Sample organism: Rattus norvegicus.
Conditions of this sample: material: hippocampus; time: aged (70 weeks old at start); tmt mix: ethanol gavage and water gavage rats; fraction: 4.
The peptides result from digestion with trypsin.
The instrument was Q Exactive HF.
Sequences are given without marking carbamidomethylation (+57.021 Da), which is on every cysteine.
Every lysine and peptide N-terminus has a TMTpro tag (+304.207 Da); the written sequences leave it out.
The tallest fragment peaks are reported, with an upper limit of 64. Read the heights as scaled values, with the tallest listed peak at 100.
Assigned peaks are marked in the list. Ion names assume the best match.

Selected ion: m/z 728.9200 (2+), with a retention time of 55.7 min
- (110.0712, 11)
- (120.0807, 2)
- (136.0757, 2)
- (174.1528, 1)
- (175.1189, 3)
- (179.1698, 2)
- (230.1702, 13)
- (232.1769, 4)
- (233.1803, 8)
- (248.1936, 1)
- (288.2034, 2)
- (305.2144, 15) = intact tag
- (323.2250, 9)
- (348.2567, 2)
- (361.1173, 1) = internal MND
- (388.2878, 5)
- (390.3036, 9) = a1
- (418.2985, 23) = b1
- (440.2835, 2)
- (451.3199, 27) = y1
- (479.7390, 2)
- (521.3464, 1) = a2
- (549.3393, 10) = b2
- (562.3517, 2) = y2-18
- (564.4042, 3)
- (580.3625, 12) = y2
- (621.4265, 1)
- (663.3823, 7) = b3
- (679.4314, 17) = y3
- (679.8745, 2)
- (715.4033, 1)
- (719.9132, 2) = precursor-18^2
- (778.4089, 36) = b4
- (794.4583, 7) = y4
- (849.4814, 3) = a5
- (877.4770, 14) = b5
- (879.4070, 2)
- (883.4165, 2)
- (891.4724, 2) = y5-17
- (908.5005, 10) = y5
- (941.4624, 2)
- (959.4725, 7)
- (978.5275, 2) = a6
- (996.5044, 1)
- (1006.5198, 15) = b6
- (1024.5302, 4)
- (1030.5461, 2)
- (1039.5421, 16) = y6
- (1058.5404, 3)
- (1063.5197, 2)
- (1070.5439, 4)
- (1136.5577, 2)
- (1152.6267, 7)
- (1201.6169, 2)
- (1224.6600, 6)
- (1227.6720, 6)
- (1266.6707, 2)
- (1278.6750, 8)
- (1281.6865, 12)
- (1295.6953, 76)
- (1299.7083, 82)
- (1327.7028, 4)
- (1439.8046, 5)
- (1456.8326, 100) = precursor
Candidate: LMNDVEK
Chance of being right: 0.99
Close rivals: none
Modifications: only the fixed ones
Calculated mass: 1455.8252 Da
Share of listed intensity explained: 51%
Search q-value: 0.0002
Order not shown by the fragments: none